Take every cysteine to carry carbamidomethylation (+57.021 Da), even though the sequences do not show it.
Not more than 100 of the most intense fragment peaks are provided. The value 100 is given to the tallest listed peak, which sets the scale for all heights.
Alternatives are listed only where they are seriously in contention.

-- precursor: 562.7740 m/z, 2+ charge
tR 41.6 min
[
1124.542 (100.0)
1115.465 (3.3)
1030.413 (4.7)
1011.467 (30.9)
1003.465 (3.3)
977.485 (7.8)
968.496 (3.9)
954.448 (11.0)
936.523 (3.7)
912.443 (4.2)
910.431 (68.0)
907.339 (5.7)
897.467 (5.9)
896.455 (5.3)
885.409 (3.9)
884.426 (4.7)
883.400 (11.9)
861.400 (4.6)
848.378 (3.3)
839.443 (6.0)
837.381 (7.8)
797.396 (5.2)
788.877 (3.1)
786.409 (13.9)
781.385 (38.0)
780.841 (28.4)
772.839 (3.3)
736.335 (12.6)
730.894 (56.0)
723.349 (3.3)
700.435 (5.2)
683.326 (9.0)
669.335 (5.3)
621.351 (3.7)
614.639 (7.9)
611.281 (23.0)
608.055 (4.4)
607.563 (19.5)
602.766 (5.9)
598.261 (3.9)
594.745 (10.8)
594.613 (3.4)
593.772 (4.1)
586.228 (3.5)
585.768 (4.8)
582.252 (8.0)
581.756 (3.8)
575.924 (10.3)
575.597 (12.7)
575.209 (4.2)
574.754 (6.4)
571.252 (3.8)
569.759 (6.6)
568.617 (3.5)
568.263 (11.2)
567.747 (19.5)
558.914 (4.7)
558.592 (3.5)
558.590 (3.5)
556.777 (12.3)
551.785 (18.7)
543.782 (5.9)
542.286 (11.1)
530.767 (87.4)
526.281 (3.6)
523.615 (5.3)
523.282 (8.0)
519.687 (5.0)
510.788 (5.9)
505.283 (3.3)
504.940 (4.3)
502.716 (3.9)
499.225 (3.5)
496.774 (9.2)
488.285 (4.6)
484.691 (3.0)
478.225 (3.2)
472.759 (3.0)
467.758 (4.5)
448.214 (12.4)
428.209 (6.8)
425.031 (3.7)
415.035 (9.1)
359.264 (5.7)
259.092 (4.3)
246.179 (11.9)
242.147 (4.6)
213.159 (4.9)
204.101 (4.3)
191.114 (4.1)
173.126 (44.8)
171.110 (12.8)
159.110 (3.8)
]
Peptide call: LGAFTEETEK
Match confidence: 90%
Modified residues: none | Monoisotopic mass: 1123.5397 Da | Intensity explained: 18% | Backbone bonds with an ion: 4 of 9 | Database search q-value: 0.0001 | Precursor neutral mass: 1123.533 Da
Peak identities: 736.335 y6, 883.400 y7, 954.448 y8, 1011.467 y9, 171.110 b2, 242.147 b3, 1124.542 precursor

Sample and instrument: The sample analysed here came from Cuniculiplasma divulgatum. Cells bead-beaten in ammonium bicarbonate with protease inhibitors; RapiGest denaturation, DTT/iodoacetamide, overnight trypsin digestion; glycophosphorylase B standard spiked; nanoACQUITY UPLC with SYNAPT G2-Si label-free quantification. The sample: strain: S5 (JCM 30642T); material: cells; medium: modified DSMZ medium 88. Enzymatic digestion was performed using trypsin.